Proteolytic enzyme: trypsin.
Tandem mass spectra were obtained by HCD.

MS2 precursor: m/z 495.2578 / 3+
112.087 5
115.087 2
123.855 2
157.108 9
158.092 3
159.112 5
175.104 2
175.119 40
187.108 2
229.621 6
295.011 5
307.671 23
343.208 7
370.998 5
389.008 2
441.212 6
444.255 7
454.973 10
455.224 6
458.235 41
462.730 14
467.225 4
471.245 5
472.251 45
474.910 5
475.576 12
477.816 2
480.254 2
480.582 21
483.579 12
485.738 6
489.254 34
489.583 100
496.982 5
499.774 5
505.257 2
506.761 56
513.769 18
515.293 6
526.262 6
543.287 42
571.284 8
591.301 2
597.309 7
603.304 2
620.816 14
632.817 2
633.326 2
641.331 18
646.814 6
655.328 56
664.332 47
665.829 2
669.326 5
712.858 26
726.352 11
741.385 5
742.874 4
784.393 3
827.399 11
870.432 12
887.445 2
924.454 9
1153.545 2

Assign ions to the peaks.
175.119  y1
458.235  y4
229.621  y4++
307.671  y5++
471.245  y8++
506.761  y9++
571.284  y10++
620.816  y11++
664.332  y12++
343.208  b3
472.251  b4
543.287  b5
741.385  b7
870.432  b8
513.769  b9++
655.328  b12++
157.108  y1-H2O
158.092  y1-NH3
441.212  y4-NH3
597.309  y5-NH3
726.352  y6-NH3
827.399  y7-NH3
924.454  y8-NH3
462.730  y8-NH3++
455.224  b4-NH3
526.262  b5-NH3
505.257  b9-NH3++
646.814  b12-NH3++
444.255  a4
515.293  a5
489.254  parent-H2O+++
489.583  parent-NH3+++
159.112  int(SV-CO)
187.108  int(SV)
112.087  immonium R-NH3

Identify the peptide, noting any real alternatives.
RSVEAPTERPGER
Confidence in the match: 0.99

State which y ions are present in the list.
y1, y4, y5, y8, y9, y10, y11 and y12.

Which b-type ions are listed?
b3, b4, b5, b7, b8, b9 and b12.

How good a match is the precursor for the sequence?
m/z (calc) = 495.2586; error = -1.6 ppm.